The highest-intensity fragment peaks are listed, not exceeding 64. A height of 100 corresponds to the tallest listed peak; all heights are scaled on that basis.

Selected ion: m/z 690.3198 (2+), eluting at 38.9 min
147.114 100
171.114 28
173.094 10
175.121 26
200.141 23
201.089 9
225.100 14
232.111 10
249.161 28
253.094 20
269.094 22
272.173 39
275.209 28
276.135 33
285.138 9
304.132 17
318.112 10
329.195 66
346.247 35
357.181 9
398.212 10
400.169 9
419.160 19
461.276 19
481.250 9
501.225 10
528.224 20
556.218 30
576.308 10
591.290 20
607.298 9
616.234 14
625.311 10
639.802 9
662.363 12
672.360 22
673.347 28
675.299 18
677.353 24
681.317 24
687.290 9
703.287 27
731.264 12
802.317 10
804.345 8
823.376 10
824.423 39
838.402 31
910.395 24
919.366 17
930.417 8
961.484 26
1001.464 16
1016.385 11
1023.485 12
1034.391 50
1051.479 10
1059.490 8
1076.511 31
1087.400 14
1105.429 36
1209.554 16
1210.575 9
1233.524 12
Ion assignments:
- y(1) +K, 147.114
- y(2) +K, 275.209
- y(3) +A, 346.247
- y(4) +D, 461.276
- y(5) +D, 576.308
- y(6) +T, 677.353
- y(7) +F, 824.423
- y(8) +H, 961.484
- y(8)^2, 481.250
- y(9) +D, 1076.511
- y(10)^2 +W(ox), 639.802
- b(2) +TW(ox), 304.132
- b(3) +D, 419.160
- b(4) +H, 556.218
- b(5) +F, 703.287
- b(6) +T, 804.345
- b(7) +D, 919.366
- b(8) +D, 1034.391
- b(9) +A, 1105.429
- b(10) +K, 1233.524
- y(9)-NH3, 1059.490
- b(8)-H2O, 1016.385
- a(2), 276.135
- a(4), 528.224
- a(5), 675.299
- precursor-H2O^2, 681.317
- int. AK, 200.141
- int. DH-CO, 225.100
- int. DH, 253.094
- int. HF, 285.138
- int. W(ox)D, 318.112
Call: TW(ox)DHFTDDAKK [0.90]
Mods: oxidation on W2; Mass error: +7.0 ppm; Share of listed intensity explained: 56%; Bond coverage: 10 of 10; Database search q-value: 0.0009; Observed mass: 1378.625 Da

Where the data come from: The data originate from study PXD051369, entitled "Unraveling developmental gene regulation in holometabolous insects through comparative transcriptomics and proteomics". The sample was prepared from Bombyx mori. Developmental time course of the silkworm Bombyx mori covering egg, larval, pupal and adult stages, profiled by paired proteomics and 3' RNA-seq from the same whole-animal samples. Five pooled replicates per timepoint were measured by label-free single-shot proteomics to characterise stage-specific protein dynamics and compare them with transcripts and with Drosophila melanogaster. Sample conditions: material: whole animal; time: egg, freshly laid (white); stage: egg. Digestion was done with trypsin. The mass spectrometer used was Orbitrap Exploris 480, with HCD as the fragmentation method.